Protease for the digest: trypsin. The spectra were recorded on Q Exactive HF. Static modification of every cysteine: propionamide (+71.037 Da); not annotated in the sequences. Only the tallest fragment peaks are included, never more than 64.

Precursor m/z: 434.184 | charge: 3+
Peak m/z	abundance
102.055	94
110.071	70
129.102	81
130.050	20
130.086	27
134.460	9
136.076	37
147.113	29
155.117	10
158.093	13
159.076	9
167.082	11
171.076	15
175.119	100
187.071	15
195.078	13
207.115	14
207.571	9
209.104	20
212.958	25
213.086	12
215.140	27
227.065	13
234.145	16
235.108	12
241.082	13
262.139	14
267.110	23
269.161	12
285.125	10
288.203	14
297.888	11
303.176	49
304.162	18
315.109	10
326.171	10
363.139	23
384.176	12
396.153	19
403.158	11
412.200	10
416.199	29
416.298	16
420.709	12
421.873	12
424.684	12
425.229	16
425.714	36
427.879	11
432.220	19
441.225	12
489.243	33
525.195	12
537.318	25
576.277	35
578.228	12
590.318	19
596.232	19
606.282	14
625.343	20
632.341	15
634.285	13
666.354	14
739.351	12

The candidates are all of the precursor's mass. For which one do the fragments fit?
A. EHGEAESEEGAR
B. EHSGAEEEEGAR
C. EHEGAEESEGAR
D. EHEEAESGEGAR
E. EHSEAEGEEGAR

D; EHEEAESGEGAR.

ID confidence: secure, 99%
Fragment ions: 175.119 y1, 102.055 a1, 110.071 imm(H), 303.176 y3, 576.277 y6, 489.243 y5, 267.110 b2, 363.139 b6++, 596.232 b5, 432.220 y4, 396.153 b3, 158.093 y1-NH3, 525.195 b4, 578.228 b5-H2O